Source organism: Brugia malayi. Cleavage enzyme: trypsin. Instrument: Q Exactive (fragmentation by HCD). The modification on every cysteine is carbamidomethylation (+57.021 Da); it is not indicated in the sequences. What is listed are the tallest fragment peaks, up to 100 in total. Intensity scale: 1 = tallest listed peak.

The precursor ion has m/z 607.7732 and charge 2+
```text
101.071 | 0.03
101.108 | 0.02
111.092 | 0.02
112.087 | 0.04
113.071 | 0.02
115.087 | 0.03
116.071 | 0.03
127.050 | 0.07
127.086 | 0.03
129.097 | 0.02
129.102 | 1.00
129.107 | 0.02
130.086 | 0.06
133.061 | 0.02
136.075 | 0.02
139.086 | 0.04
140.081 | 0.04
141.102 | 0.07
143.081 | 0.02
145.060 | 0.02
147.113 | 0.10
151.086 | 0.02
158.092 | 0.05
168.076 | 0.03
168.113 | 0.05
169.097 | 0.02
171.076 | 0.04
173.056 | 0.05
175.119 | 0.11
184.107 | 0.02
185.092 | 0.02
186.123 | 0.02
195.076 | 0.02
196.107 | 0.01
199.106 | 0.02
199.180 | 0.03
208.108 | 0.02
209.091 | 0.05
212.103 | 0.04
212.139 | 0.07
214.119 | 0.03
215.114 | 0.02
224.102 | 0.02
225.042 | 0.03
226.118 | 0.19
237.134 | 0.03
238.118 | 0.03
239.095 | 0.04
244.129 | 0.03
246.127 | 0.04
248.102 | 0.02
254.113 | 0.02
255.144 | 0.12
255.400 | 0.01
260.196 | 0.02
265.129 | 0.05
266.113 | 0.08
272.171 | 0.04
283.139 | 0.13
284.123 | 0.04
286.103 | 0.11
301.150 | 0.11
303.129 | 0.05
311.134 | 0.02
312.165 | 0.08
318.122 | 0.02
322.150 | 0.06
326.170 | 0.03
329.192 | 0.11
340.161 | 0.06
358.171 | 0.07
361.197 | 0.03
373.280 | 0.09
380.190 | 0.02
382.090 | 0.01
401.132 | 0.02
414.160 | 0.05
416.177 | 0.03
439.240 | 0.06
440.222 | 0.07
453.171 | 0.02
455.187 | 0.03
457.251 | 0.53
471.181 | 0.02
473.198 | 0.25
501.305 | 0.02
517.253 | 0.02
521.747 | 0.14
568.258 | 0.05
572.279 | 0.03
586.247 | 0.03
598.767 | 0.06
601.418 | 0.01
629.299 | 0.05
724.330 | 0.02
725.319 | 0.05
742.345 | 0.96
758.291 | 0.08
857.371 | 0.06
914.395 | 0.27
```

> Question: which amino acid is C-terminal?
R, that is, arginine.

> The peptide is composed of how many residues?
The peptide has 12 residues.

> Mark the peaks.
101.07 -> immonium Q; 101.11 -> immonium K; 112.09 -> immonium R-NH3; 143.08 -> internal P(+15.99)G-CO; 145.06 -> a2; 158.09 -> y1-NH3; 171.08 -> internal P(+15.99)G; 173.06 -> b2; 175.12 -> y1; 186.12 -> internal KG; 244.13 -> internal DK; 255.14 -> y2-NH3; 272.17 -> y2; 283.14 -> b3-H2O; 284.12 -> b3-NH3; 286.10 -> internal GDP(+15.99); 301.15 -> b3; 312.17 -> y3-NH3; 329.19 -> y3; 340.16 -> b4-H2O; 358.17 -> b4; 401.13 -> internal DP(+15.99)GD; 414.16 -> internal P(+15.99)GDQ; 416.18 -> internal DKGD; 439.24 -> y4-H2O; 440.22 -> y4-NH3; 455.19 -> b5-H2O; 457.25 -> y4; 471.18 -> internal P(+15.99)GDQG; 473.20 -> b5; 521.75 -> y10++; 572.28 -> y5; 586.25 -> b6; 598.77 -> precursor-H2O++; 629.30 -> y6; 724.33 -> y7-H2O; 725.32 -> y7-NH3; 742.35 -> y7; 758.29 -> b8; 857.37 -> y8; 914.40 -> y9

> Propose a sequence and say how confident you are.
GDKGDP(+15.99)GDQGPR [0.90]

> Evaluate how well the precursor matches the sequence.
theoretical_mz=607.7734; error=-0.4 ppm.